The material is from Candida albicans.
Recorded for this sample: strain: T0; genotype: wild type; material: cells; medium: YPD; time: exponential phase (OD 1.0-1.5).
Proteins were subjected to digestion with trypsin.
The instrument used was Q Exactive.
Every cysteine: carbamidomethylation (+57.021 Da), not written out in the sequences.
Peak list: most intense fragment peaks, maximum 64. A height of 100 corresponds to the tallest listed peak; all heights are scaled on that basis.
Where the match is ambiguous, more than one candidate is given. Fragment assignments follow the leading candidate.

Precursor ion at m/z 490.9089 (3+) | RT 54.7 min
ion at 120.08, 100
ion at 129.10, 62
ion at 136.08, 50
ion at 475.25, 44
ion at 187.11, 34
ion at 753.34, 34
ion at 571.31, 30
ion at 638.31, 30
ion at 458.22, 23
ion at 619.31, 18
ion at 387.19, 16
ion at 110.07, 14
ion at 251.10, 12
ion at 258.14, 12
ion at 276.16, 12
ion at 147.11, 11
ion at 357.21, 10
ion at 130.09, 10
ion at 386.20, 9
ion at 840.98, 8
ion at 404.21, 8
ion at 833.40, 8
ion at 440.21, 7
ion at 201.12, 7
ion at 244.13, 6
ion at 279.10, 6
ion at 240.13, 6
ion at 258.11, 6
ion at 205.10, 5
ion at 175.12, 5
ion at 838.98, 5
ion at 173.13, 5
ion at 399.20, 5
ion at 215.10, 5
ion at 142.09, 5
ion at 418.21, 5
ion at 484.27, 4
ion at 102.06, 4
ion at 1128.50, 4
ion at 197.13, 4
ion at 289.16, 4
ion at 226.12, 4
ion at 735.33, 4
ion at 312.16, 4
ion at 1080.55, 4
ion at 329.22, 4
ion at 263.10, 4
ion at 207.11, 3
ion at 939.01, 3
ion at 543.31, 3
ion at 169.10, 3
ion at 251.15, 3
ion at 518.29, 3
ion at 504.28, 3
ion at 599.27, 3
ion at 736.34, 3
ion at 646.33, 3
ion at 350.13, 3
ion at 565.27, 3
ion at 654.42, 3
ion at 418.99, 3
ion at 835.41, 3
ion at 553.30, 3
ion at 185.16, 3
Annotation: y1 +K 147.11, y2 +E 276.16, y3 +Q 404.21, y4 +A 475.25, y5 +Y 638.31, y6 +D 753.34, b2 +DV 215.10, b4 +KD 458.22, b5 +L 571.31, b7 +FD 833.40, y1-18 129.10, y1-17 130.09, y2-18 258.14, y3-18 386.20, y3-17 387.19, y6-18 735.33, b4-18 440.21, b5-18 553.30, a2 187.11, a5 543.31, int(KD) 244.13, int(DY-28) 251.10, int(QE) 258.11, int(FD) 263.10, int(DY) 279.10, int(DYA) 350.13, int(KDL) 357.21, int(KDLF) 504.28, imm E 102.06, imm F 120.08, imm Y 136.08
Call: DVKDLFDYAQEK
ID confidence: near certain, 99%
PTMs: none
Formula: C66H99N15O23
Share of listed intensity explained: 78%
Protein match: Fructose-bisphosphate aldolase (FBA1, Q9URB4)
Residues: 17-28
Organism: Candida albicans
Neutral mass: 1469.705 Da
Residues whose order the peaks leave open: D1-V2, K3-D4